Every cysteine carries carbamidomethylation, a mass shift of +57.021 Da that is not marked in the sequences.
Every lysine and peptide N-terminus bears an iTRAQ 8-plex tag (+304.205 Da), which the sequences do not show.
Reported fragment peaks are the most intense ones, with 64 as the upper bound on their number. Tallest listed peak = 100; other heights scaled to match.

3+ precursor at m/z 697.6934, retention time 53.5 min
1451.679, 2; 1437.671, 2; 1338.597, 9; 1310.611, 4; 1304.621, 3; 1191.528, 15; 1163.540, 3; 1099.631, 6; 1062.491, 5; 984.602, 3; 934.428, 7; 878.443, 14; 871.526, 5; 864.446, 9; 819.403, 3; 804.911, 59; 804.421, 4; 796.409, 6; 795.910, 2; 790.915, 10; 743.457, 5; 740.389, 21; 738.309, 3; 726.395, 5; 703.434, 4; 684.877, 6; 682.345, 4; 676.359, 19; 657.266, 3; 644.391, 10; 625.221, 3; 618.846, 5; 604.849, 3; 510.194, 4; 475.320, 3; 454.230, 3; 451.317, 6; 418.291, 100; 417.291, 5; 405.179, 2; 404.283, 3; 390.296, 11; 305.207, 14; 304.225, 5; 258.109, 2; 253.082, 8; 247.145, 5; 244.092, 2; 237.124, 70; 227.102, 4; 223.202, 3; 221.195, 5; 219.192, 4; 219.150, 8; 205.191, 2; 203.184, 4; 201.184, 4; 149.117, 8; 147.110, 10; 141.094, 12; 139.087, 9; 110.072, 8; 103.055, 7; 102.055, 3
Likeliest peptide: LPEVQLDHDQEFVFA
Match confidence: 0.99
Lower-ranked matches: nothing close
Molecular formula: C89[13C]7H143N22[15N]O29 | Precursor mass error: -2.1 ppm | Organism: Penaeus vannamei | Neutral mass: 2090.058 Da | Peptide ends: one end was not made by the enzyme
Annotation:
1451.679, 2 n/a; 1437.671, 2 n/a; 1338.597, 9 n/a; 1310.611, 4 n/a; 1304.621, 3 n/a; 1191.528, 15 n/a; 1163.540, 3 n/a; 1099.631, 6 b7; 1062.491, 5 n/a; 984.602, 3 b6; 934.428, 7 n/a; 878.443, 14 b12^2; 871.526, 5 b5; 864.446, 9 n/a; 819.403, 3 n/a; 804.911, 59 b11^2; 804.421, 4 n/a; 796.409, 6 n/a; 795.910, 2 b11-18^2; 790.915, 10 n/a; 743.457, 5 b4; 740.389, 21 b10^2; 738.309, 3 n/a; 726.395, 5 n/a; 703.434, 4 n/a; 684.877, 6 n/a; 682.345, 4 n/a; 676.359, 19 b9^2; 657.266, 3 n/a; 644.391, 10 b3; 625.221, 3 n/a; 618.846, 5 b8^2; 604.849, 3 n/a; 510.194, 4 internal HDQE; 475.320, 3 n/a; 454.230, 3 internal PEVQ; 451.317, 6 n/a; 418.291, 100 b1; 417.291, 5 n/a; 405.179, 2 internal QEF; 404.283, 3 n/a; 390.296, 11 a1; 305.207, 14 n/a; 304.225, 5 n/a; 258.109, 2 internal QE; 253.082, 8 n/a; 247.145, 5 internal FV; 244.092, 2 internal DQ; 237.124, 70 y2; 227.102, 4 internal PE; 223.202, 3 n/a; 221.195, 5 n/a; 219.192, 4 n/a; 219.150, 8 internal FV-28; 205.191, 2 n/a; 203.184, 4 n/a; 201.184, 4 n/a; 149.117, 8 n/a; 147.110, 10 n/a; 141.094, 12 n/a; 139.087, 9 n/a; 110.072, 8 imm(H); 103.055, 7 n/a; 102.055, 3 imm(E)

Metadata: Organism of origin: Penaeus vannamei. Recorded for this sample: material: hepatopancreas; treatment: white spot syndrome virus infection; time: 12 h post infection. Proteins were digested with trypsin. Instrument | Q Exactive HF.